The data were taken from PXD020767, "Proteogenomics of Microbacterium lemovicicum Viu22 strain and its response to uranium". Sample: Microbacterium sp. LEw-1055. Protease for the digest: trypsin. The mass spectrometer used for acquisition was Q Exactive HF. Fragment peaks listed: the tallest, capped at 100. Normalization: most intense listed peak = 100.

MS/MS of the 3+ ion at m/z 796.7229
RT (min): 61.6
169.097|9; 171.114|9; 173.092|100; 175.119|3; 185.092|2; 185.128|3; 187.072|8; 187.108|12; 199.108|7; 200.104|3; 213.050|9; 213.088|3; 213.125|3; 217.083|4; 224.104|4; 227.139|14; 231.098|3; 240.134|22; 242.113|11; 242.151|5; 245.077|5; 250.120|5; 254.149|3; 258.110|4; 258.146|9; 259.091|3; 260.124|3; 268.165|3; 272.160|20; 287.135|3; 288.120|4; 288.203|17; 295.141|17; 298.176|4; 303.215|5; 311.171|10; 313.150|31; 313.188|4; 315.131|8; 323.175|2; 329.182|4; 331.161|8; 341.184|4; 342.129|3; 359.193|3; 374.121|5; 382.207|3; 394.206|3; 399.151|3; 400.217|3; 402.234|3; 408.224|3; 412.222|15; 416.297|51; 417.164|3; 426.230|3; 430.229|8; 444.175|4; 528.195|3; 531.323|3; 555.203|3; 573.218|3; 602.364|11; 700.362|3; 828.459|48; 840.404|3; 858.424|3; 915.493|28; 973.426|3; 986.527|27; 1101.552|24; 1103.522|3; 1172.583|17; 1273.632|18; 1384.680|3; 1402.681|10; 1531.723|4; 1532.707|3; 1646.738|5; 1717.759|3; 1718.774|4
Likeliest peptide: TAVSAIGAADEETADASPEADLRK (confident, 99%)
Mods: none
Monoisotopic mass: 2387.1452 Da
Explained intensity: 72%
Backbone bonds with an ion: 18 of 23
Annotation: 173.092 b2 | 416.297 y3 | 828.459 y7 | 915.493 y8 | 986.527 y9 | 1101.552 y10 | 240.134 int AVS-H2O | 272.160 b3 | 1273.632 y12 | 1172.583 y11 | 412.222 b5-H2O | 187.108 int VS | 602.364 y5 | 1402.681 y13 | 171.114 int AV | 169.097 int VS-H2O | 258.146 int AVS | 315.131 int GAAD | 187.072 int AD | 430.229 b5 | 242.151 int AIG | 245.077 int DE | 374.121 int DEE | 1646.738 y15 | 303.215 y2 | 329.182 int AVSA | 1531.723 y14 | 288.120 int TAD | 1718.774 y16 13C | 258.110 int AAD | 341.184 b4-H2O | 217.083 int DE-CO | 313.188 int AIGA | 531.323 y4 | 200.104 int GAA | 1717.759 y16 | 359.193 b4 | 213.088 int ET-H2O | 259.091 int EE | 254.149 b3-H2O | 231.098 int ET | 402.234 a5 | 1384.680 y13-H2O | 185.128 int AI | 417.164 int ETAD | 185.092 int SP